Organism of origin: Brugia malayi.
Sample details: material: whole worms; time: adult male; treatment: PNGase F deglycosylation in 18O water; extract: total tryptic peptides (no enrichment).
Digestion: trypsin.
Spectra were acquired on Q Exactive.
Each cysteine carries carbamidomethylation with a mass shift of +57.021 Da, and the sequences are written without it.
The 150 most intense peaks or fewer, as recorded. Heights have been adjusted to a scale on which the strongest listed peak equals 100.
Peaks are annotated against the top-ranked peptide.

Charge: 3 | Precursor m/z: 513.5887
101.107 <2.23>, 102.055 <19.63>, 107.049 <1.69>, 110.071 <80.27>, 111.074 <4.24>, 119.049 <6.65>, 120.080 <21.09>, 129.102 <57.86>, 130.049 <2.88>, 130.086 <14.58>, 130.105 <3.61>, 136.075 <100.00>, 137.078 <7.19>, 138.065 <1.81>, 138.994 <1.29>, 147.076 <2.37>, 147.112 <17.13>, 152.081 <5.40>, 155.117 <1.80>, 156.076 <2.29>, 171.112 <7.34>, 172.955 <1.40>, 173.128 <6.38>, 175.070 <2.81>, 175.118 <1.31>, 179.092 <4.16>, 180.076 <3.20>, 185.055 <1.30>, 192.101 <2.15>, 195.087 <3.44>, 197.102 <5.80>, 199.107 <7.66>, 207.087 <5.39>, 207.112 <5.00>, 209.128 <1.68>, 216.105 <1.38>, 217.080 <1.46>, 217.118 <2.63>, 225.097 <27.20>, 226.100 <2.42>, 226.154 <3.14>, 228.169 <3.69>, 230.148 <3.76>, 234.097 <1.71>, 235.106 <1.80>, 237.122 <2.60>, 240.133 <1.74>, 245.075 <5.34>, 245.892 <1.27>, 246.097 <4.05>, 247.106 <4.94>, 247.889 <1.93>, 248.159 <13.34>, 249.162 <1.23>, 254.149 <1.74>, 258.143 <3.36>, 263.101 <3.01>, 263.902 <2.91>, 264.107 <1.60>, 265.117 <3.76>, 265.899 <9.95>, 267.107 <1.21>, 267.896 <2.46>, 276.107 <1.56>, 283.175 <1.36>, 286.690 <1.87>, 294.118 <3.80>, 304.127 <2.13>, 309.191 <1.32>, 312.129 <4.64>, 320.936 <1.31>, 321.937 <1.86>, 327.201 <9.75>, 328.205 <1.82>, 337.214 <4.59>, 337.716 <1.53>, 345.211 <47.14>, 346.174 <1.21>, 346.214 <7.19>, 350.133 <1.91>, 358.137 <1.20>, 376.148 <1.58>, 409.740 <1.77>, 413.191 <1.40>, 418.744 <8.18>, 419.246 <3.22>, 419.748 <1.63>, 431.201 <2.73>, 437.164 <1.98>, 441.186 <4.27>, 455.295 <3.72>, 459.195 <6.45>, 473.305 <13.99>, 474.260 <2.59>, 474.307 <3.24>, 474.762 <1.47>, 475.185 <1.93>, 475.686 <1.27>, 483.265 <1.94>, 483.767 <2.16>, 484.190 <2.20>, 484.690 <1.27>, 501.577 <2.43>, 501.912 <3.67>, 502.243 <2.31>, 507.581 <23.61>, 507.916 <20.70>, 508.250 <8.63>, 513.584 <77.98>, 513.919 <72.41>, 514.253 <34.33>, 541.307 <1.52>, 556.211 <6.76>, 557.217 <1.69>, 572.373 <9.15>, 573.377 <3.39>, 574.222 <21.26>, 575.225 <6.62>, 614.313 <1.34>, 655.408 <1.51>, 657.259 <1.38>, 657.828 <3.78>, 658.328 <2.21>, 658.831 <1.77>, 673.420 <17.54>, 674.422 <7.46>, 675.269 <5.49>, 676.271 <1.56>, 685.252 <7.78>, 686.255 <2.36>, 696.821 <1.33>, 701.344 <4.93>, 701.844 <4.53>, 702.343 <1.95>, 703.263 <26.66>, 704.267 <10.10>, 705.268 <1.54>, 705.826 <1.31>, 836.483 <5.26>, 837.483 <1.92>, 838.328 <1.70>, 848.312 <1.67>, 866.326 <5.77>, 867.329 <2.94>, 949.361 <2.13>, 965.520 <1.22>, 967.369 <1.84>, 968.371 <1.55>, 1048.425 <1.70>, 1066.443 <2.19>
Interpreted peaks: 147.112: y1+; 248.159: y2+; 345.211: y3+; 473.305: y4+; 572.373: y5+; 286.690: y5++; 673.420: y6+; 337.214: y6++; 836.483: y7+; 418.744: y7++; 965.520: y8+; 483.265: y8++; 614.313: y10++; 657.828: y11++; 701.344: y12++; 225.097: b2+; 312.129: b3+; 459.195: b4+; 574.222: b5+; 703.263: b6+; 866.326: b7+; 967.369: b8+; 484.190: b8++; 1066.443: b9+; 696.821: b12++; 129.102: y1-H2O+; 130.086: y1-NH3+; 230.148: y2-H2O+; 327.201: y3-H2O+; 455.295: y4-H2O+; 655.408: y6-H2O+; 409.740: y7-H2O++; 474.260: y8-H2O++; 207.087: b2-H2O+; 294.118: b3-H2O+; 441.186: b4-H2O+; 556.211: b5-H2O+; 685.252: b6-H2O+; 848.312: b7-H2O+; 949.361: b8-H2O+; 475.185: b8-H2O++; 1048.425: b9-H2O+; 197.102: a2+; 431.201: a4+; 675.269: a6+; 838.328: a7+; 507.581: prec-H2O+++; 513.584: prec+++; 147.076: SS-CO internal; 171.112: PT-CO internal; 175.070: SS internal; 199.107: PT internal; 207.112: SF-CO internal; 217.080: DE-CO internal; 226.154: KP internal; 228.169: VK internal; 235.106: SF internal; 237.122: YT-CO internal; 245.075: DE internal; 247.106: YT-H2O internal; 263.101: FD internal; 265.117: YT internal; 350.133: SFD internal; 437.164: SSFD internal; 101.107: imm(K); 102.055: imm(E); 110.071: imm(H); 120.080: imm(F); 136.075: imm(Y); 111.074: imm(H) isotope; 130.105: y1-H2O+ isotope; 137.078: imm(Y) isotope; 226.100: b2+ isotope; 249.162: y2+ isotope; 328.205: y3-H2O+ isotope; 337.716: y6++ isotope; 346.214: y3+ isotope; 419.246: y7++ isotope; 419.748: y7++ 2nd isotope; 474.307: y4+ isotope; 474.762: y8-H2O++ isotope; 475.686: b8-H2O++ isotope; 483.767: y8++ isotope; 484.690: b8++ isotope; 507.916: prec-H2O+++ isotope; 508.250: prec-H2O+++ 2nd isotope; 513.919: prec+++ isotope; 514.253: prec+++ 2nd isotope; 557.217: b5-H2O+ isotope; 573.377: y5+ isotope; 575.225: b5+ isotope; 658.328: y11++ isotope; 658.831: y11++ 2nd isotope; 674.422: y6+ isotope; 676.271: a6+ isotope; 686.255: b6-H2O+ isotope; 701.844: y12++ isotope; 702.343: y12++ 2nd isotope; 704.267: b6+ isotope; 705.268: b6+ 2nd isotope; 837.483: y7+ isotope; 867.329: b7+ isotope; 968.371: b8+ isotope
Proposed sequence: HSSFDEYTVKPTK (prob. 0.99)
Mass error: +1.9 ppm
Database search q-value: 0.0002